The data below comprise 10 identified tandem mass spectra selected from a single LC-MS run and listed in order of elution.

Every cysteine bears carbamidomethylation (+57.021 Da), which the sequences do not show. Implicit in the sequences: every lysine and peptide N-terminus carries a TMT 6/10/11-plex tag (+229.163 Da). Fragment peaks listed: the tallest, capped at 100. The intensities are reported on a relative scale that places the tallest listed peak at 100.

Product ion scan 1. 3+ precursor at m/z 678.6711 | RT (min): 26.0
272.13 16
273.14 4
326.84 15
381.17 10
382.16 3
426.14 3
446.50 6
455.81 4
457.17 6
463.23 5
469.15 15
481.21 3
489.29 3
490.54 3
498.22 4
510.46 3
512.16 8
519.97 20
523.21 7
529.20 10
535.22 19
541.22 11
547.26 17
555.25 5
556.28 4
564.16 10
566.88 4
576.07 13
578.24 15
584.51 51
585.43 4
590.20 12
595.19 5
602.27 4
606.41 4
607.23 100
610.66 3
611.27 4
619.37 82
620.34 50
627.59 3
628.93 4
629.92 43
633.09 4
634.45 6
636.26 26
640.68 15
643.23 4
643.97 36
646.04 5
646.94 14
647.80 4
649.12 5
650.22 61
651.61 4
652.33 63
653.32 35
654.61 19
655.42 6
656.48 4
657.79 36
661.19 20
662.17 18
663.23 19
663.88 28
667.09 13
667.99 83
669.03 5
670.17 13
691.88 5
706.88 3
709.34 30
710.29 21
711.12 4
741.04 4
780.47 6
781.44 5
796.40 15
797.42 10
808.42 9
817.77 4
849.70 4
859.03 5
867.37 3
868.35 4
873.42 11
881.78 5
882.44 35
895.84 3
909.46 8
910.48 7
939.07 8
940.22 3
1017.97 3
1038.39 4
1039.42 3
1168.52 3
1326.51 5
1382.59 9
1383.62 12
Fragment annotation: 272.13: y2 +PR, 555.25: y5 +PGE, 652.33: y6 +P, 326.84: y6²⁺, 709.34: y7 +G, 796.40: y8 +S, 867.37: y9 +A, 481.21: b3 +GPP, 578.24: b4 +P, 780.47: b6 +TT, 909.46: b7 +E, 1038.39: b8 +E, 519.97: b8²⁺, 584.51: b9²⁺ +E, 663.23: b11²⁺ +AS, 1382.59: b12 +G, 691.88: b12²⁺, 463.23: b3-H2O, 808.42: b15-H2O²⁺, 797.42: y8 13C, 1039.42: b8 13C
Proposed peptides:
#1 GPPPTTEEEASGPPGEPR, firm

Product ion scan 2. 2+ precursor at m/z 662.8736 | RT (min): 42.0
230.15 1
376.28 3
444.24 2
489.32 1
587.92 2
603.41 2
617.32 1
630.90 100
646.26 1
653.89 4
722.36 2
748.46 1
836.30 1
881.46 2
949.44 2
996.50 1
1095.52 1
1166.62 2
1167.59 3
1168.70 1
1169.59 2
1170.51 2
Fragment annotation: 376.28: y1 +K, 489.32: y2 +I, 836.30: b5, 949.44: b6 +I, 653.89: prec-H2O²⁺
Proposed peptides:
#1 AM[+15.9949]EMQIK, good
#2 AMEM[+15.9949]QIK, speculative
Too few site-determining ions to place the modification firmly.

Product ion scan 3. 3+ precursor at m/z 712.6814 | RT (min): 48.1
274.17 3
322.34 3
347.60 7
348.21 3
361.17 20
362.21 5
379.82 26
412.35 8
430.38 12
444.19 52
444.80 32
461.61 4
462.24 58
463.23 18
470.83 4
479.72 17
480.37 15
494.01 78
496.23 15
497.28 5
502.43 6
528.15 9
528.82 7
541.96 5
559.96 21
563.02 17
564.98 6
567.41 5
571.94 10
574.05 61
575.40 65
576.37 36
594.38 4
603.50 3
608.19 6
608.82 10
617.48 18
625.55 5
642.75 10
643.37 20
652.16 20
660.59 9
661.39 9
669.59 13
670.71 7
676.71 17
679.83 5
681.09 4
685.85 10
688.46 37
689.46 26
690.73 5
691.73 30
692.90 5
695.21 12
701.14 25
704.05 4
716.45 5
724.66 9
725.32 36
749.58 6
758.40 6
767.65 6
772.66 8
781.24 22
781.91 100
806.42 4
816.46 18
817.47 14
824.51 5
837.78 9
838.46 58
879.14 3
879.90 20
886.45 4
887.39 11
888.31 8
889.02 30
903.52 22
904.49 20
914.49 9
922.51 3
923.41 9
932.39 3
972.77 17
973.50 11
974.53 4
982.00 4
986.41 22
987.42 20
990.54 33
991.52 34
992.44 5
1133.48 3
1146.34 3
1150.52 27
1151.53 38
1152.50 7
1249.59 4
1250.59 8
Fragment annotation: 274.17: y2 +VR, 361.17: y3 +S, 462.24: y4 +T, 575.40: y5 +L, 688.46: y6 +L, 816.46: y7 +Q, 903.52: y8 +S, 990.54: y9 +S, 1150.52: y10 +C, 1249.59: y11 +V, 625.55: y11²⁺, 496.23: b2 +EH, 643.37: b3 +M[+15.9949], 758.40: b4 +D, 379.82: b4²⁺, 887.39: b5 +E, 986.41: b6 +V, 494.01: b6²⁺, 574.05: b7²⁺ +C, 617.48: b8²⁺ +S, 724.66: b10²⁺ +SQ, 781.24: b11²⁺ +L, 837.78: b12²⁺ +L, 886.45: y8-NH3, 444.19: b5²⁺ or y4-H2O, 362.21: y3 13C, 463.23: y4 13C, 497.28: b2 13C
Proposed peptides:
#1 EHM[+15.9949]DEVCSSQLLTSVR, firm

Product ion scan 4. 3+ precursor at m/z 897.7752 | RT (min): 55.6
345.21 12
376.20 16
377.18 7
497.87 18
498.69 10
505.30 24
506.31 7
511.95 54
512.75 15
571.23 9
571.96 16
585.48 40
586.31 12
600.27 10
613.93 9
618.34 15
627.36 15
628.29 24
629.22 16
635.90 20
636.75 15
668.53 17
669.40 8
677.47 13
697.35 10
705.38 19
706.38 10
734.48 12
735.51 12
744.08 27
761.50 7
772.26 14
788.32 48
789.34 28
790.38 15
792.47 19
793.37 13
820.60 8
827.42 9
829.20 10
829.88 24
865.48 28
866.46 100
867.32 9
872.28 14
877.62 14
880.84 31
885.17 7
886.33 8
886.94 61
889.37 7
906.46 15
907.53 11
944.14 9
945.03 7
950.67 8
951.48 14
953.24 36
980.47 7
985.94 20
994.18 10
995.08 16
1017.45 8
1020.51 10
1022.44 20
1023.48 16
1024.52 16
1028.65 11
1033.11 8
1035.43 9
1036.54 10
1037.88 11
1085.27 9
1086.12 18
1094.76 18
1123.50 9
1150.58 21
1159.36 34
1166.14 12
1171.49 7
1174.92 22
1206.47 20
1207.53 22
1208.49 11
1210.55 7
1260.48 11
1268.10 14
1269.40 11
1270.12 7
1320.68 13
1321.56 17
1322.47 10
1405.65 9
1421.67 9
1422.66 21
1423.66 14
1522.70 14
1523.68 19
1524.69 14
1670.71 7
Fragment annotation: 376.20: y1 +K, 505.30: y2 +E, 618.34: y3 +I, 705.38: y4 +S, 792.47: y5 +S, 906.46: y6 +N, 1035.43: y7 +E, 1206.47: y9 +GN, 1320.68: y10 +N, 1421.67: y11 +T, 1522.70: y12 +T, 345.21: b1 +D, 628.29: b4 +SPV, 788.32: b5 +C, 1022.44: b7 +PH, 511.95: b7²⁺, 585.48: b8²⁺ +F, 635.90: b9²⁺ +T, 772.26: b12²⁺ +TNG, 950.67: b15²⁺ +NEN, 994.18: b16²⁺ +S, 1037.88: b17²⁺ +S, 889.37: y6-NH3, 1017.45: y7-H2O, 677.47: b10-H2O²⁺, 734.48: b11-H2O²⁺, 600.27: a4 or y3-H2O, 506.31: y2 13C, 706.38: y4 13C, 789.34: b5 13C, 907.53: y6 13C, 1023.48: b7 13C
Proposed peptides:
#1 DSPVCPHFTTNGNENSSIEK, firm

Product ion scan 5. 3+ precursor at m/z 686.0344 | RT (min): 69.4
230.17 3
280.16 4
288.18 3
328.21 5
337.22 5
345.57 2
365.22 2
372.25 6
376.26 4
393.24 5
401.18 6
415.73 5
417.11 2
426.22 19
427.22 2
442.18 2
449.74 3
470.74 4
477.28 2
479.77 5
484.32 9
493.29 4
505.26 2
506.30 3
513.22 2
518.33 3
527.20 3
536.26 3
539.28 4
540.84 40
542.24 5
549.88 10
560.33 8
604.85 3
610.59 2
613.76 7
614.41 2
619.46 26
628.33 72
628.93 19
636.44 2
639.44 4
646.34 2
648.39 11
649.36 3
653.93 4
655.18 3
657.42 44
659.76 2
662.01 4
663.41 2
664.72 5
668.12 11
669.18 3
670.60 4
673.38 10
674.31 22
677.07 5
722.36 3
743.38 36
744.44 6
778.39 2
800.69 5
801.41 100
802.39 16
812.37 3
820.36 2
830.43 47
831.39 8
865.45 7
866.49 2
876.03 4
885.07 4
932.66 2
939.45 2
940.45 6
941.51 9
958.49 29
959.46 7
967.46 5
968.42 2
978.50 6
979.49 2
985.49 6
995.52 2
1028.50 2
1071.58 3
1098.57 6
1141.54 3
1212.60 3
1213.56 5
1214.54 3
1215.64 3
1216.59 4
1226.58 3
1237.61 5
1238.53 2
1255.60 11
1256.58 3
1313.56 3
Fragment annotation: 288.18: y2 +LR, 518.33: y4 +TE, 646.34: y5 +Q, 743.38: y6 +P, 830.43: y7 +S, 958.49: y8 +Q, 479.77: y8²⁺, 1071.58: y9 +L, 536.26: y9²⁺, 1255.60: y11 +PS, 628.33: y11²⁺, 560.33: b3 +NES, 673.38: b4 +L, 801.41: b5 +Q, 985.49: b7 +PS, 1098.57: b8 +L, 549.88: b8²⁺, 1226.58: b9 +Q, 657.42: b10²⁺ +S, 619.46: y11-H2O²⁺, 542.24: b3-H2O, 967.46: b7-H2O, 540.84: b8-H2O²⁺, 648.39: b10-H2O²⁺, 941.51: b15²⁺ or y8-NH3, 744.44: y6 13C, 802.39: b5 13C, 831.39: y7 13C, 959.46: y8 13C, 968.42: b7-H2O 13C, 1256.58: y11 13C
Proposed peptides:
#1 NESLQPSLQSPQTELR, firm

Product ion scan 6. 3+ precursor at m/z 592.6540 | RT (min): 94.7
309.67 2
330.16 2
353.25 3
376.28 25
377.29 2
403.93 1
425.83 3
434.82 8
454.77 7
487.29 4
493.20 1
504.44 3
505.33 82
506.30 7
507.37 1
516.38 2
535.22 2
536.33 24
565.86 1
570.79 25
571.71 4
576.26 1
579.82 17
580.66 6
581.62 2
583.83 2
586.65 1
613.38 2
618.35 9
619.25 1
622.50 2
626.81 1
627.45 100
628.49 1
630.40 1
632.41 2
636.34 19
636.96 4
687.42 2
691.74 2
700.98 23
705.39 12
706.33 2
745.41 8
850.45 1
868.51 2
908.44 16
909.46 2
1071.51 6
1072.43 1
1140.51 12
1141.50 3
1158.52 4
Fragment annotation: 376.28: y1 +K, 505.33: y2 +E, 618.35: y3 +I, 309.67: y3²⁺, 705.39: y4 +S, 353.25: y4²⁺, 868.51: y5 +Y, 434.82: y5²⁺, 745.41: b5, 908.44: b6 +Y, 454.77: b6²⁺, 1071.51: b7 +Y, 536.33: b7²⁺, 1158.52: b8 +S, 579.82: b8²⁺, 636.34: b9²⁺ +I, 700.98: b10²⁺ +E, 487.29: y2-H2O, 687.42: y4-H2O, 425.83: y5-H2O²⁺, 1140.51: b8-H2O, 570.79: b8-H2O²⁺, 627.45: b9-H2O²⁺, 377.29: y1 13C, 506.30: y2 13C, 619.25: y3 13C, 706.33: y4 13C, 909.46: b6 13C, 1072.43: b7 13C, 1141.50: b8-H2O 13C
Proposed peptides:
#1 ESGELYYSIEK, firm

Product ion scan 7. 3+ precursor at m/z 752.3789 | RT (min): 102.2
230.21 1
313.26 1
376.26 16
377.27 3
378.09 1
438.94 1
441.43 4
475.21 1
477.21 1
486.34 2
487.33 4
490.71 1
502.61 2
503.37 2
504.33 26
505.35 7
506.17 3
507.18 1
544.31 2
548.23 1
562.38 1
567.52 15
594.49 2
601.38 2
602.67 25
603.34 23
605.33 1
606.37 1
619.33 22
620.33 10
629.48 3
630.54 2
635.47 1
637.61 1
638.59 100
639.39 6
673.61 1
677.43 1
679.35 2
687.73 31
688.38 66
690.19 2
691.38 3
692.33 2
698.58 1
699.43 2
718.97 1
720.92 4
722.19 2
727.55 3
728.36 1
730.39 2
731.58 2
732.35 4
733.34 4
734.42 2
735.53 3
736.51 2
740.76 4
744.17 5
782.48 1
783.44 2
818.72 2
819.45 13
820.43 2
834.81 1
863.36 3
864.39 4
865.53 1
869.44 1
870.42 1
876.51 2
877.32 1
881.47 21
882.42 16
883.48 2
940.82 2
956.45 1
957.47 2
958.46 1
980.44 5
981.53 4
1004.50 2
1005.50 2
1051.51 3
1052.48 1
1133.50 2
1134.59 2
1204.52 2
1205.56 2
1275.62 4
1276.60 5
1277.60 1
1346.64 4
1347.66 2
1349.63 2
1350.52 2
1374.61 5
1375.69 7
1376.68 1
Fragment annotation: 376.26: y1 +K, 504.33: y2 +Q, 619.33: y3 +D, 881.47: y5 +MM, 441.43: y5²⁺, 980.44: y6 +V, 1051.51: y7 +A, 691.38: b4, 819.45: b5 +Q, 1004.50: b7 +GQ, 567.52: b8²⁺ +E, 602.67: b9²⁺ +A, 1275.62: b10 +A, 638.59: b10²⁺, 1374.61: b11 +V, 687.73: b11²⁺, 486.34: y2-H2O, 487.33: y2-NH3, 601.38: y3-H2O, 732.35: y4-H2O, 863.36: y5-H2O, 864.39: y5-NH3, 629.48: b10-H2O²⁺, 377.27: y1 13C, 505.35: y2 13C, 620.33: y3 13C, 820.43: b5 13C, 865.53: y5-NH3 13C, 981.53: y6 13C, 1005.50: b7 13C, 1052.48: y7 13C
Proposed peptides:
#1 QDAFQGQEAAVMMDQK, firm

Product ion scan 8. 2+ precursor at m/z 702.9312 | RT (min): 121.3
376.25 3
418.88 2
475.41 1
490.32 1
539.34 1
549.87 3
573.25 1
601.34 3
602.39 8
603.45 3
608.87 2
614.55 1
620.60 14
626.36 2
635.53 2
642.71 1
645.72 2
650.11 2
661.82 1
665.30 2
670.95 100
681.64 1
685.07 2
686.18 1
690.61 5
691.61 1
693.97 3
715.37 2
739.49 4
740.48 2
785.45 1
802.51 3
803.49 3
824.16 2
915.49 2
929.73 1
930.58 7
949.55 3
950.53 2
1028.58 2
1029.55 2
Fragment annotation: 376.25: y1 +K, 602.39: y3 +PE, 802.51: y5 +SL, 690.61: b4, 693.97: prec-H2O²⁺, 691.61: b4 13C
Proposed peptides:
#1 M[+15.9949]LLSLPEK, good

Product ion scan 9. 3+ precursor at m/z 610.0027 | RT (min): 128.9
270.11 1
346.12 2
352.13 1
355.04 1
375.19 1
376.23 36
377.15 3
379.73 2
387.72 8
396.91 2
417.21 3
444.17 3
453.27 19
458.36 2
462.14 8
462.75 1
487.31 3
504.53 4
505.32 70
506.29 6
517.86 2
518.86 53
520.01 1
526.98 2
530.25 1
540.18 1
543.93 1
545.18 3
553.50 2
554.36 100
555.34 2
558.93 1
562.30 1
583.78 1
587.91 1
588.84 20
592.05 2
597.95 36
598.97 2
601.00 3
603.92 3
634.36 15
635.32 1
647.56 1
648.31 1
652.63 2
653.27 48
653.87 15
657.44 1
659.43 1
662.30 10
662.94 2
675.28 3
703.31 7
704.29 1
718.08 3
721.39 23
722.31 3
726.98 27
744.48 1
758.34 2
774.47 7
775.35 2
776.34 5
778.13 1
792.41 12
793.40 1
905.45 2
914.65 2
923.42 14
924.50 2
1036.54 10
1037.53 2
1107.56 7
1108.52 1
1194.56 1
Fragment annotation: 376.23: y1 +K, 505.32: y2 +E, 634.36: y3 +E, 721.39: y4 +S, 792.41: y5 +A, 396.91: y5²⁺, 675.28: b4, 776.34: b5 +T, 923.42: b6 +F, 462.14: b6²⁺, 1036.54: b7 +I, 518.86: b7²⁺, 1107.56: b8 +A, 554.36: b8²⁺, 597.95: b9²⁺ +S, 662.30: b10²⁺ +E, 726.98: b11²⁺ +E, 487.31: y2-H2O, 703.31: y4-H2O, 774.47: y5-H2O, 517.86: y7-H2O²⁺, 758.34: b5-H2O, 588.84: b9-H2O²⁺, 653.27: b10-H2O²⁺, 453.27: y6²⁺ or b6-H2O²⁺, 377.15: y1 13C, 506.29: y2 13C, 635.32: y3 13C, 704.29: y4-H2O 13C, 722.31: y4 13C, 775.35: y5-H2O 13C, 793.40: y5 13C, 924.50: b6 13C, 1037.53: b7 13C, 1108.52: b8 13C
Proposed peptides:
#1 CTALTFIASEEK, firm

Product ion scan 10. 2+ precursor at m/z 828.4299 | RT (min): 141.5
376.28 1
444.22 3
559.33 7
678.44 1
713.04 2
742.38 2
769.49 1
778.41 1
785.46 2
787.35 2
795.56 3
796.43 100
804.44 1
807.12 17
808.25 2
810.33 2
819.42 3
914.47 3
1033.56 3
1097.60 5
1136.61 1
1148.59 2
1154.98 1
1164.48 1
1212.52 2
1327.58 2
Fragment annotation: 742.38: y6, 1097.60: y9 +LLE, 1212.52: y10 +D, 444.22: b2 +VD, 559.33: b3 +D, 785.46: b5 +LL, 914.47: b6 +E, 819.42: prec-H2O²⁺
Proposed peptides:
#1 VDDLLESYM[+15.9949]GIR, good

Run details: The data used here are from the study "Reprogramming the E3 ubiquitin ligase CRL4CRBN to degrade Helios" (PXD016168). Organism(s): Homo sapiens. Conditions of this sample: run type: fraction series; strain: Jurkat; material: cells; health: T-cell acute lymphoblastic leukemia cell line; time: 4 hours; tmt channels: vehicle (DMSO) x3, ALV1 1 µM, ALV2 1 µM; fraction: 5. Digestion: trypsin. MS2 spectra: CID, acquired on Orbitrap Fusion Lumos. Fragment m/z values are accurate only to about 0.5.